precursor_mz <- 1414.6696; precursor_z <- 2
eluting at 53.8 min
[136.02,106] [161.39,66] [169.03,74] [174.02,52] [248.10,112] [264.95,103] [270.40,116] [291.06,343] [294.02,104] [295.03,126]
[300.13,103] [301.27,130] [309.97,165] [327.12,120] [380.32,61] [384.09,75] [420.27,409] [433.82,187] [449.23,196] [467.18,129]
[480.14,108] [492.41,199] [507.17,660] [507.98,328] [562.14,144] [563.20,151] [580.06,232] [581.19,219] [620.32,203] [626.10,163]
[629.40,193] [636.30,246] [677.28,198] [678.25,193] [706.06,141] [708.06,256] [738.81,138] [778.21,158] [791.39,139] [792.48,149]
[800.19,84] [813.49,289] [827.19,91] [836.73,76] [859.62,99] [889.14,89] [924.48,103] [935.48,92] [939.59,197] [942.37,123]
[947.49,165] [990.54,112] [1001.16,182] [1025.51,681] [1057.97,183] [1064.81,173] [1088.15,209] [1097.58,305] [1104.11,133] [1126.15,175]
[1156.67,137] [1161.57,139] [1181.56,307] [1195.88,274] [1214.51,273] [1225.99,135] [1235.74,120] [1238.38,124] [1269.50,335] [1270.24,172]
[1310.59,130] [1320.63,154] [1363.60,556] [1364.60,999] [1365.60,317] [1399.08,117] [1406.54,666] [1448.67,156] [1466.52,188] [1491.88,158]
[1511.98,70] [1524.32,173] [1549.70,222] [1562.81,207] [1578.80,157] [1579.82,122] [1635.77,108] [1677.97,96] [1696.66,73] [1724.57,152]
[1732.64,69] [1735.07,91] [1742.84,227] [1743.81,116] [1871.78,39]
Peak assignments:
ion	m/z
y3 +GSK	291.06
y4 +E	420.27
y5 +S	507.17
y6 +L	620.32
y7 +G	677.28
y8 +N	791.39
y10 +SF	1025.51
y14	1363.60
y15 +K	1491.88
y16 +S	1578.80
y22²⁺	1181.56
b3 +YES	380.32
b4 +S	467.18
b5 +L	580.06
b13	1562.81
b15 +AV	1732.64
b23²⁺	1269.50
b4-H2O	449.23
b5-H2O	562.14
b11-NH3	1320.63
b12-NH3	1448.67
a2	264.95
parent-NH3²⁺	1406.54
y16+i	1579.82
Best match: YESSLYSQEYSKPAVASFNGLSEGSK (0.99)
Formula: C125H186N30O45 | Mass error: +2.1 ppm | Share of listed intensity explained: 36% | Bond coverage: 15 of 25 | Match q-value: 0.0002 | Organism: Mus musculus | Observed mass: 2827.325 Da

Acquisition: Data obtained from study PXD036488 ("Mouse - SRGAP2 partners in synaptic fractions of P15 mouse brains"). Taxonomy: Mus musculus. Recorded for this sample: strain: Swiss; material: brain synaptic membrane fraction; time: postnatal day 15; extract: co-immunoprecipitation, on-bead tryptic digest. enzyme=trypsin. Instrument used: Orbitrap Fusion. Fragmentation used: HCD. Fragment masses are of low resolution, good to about 0.5 m/z.